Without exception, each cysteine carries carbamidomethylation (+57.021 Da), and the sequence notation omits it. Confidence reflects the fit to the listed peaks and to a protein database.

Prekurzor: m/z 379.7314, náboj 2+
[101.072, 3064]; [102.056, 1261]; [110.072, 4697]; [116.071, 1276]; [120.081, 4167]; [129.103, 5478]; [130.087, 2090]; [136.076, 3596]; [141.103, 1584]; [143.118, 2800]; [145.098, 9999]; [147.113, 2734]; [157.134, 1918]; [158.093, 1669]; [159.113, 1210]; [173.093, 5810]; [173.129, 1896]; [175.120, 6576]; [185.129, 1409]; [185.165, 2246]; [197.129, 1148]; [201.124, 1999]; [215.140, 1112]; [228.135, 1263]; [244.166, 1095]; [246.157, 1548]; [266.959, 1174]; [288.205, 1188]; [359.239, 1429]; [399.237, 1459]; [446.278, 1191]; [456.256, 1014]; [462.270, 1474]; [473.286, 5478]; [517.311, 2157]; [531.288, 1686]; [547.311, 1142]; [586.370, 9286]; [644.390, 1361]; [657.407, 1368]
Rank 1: TALGLQR
Chance of being right: 80%
Alternatives: other [20%]
Neutral mass: 757.448 Da
Fragment matches: 101.072 (Imm-Q), 145.098 (a2), 157.134 (int. AL-CO), 158.093 (y1-NH3), 173.093 (b2), 175.120 (y1), 185.129 (int. AL), 399.237 (y3-NH3), 456.256 (y4-NH3), 473.286 (y4), 586.370 (y5), 657.407 (y6)

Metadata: Peptides were produced with trypsin as the protease. Instrument: Q Exactive; fragmentation: HCD.